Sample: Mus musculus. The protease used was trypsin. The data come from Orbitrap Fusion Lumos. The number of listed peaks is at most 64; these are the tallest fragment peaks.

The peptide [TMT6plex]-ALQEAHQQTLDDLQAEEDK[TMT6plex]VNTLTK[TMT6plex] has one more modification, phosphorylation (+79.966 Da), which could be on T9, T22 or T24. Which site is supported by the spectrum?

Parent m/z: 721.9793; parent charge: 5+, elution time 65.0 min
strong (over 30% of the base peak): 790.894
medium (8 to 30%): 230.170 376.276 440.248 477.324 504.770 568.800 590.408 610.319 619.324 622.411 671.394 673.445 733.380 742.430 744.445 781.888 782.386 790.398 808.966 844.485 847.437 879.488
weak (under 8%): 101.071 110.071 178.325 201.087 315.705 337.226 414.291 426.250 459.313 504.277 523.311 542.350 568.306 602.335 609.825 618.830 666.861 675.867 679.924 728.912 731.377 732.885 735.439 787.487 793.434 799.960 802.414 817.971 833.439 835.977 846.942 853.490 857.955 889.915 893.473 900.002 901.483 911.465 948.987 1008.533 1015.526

Ion evidence (y2 at 477.324 and y3 at 590.408) fits T22, not T24. Localization to T22 is in line with b9^2 at 618.830, b12^2 at 790.398 and y11^2 at 893.473; localization to T9 is not. The position is T22, as in [TMT6plex]-ALQEAHQQTLDDLQAEEDK[TMT6plex]VNT[Phospho]LTK[TMT6plex].

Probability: 98%
Fragment assignments: 376.28 y1; 477.32 y2; 590.41 y3; 728.91 y8^2; 793.43 y9^2; 857.96 y10^2; 893.47 y11^2; 414.29 b2; 542.35 b3; 671.39 b4; 742.43 b5; 879.49 b6; 440.25 b6^2; 504.28 b7^2; 568.31 b8^2; 618.83 b9^2; 732.89 b11^2; 790.40 b12^2; 846.94 b13^2; 459.31 y2-H2O; 673.45 y4-H3PO4; 337.23 y4-H3PO4^2; 787.49 y5-H3PO4; 622.41 y7-H3PO4^2; 679.92 y8-H3PO4^2; 744.45 y9-H3PO4^2; 808.97 y10-H3PO4^2; 844.49 y11-H3PO4^2; 948.99 y12-NH3^2; 609.83 b9-H2O^2; 610.32 b9-NH3^2; 666.86 b10-NH3^2; 781.89 b12-NH3^2; 201.09 internal-EA; 602.34 internal-EDK[TMT6plex]; 731.38 internal-EEDK[TMT6plex]; 101.07 immonium Q; 110.07 immonium H; 230.17 intact tag; 782.39 b12-NH3^2 iso1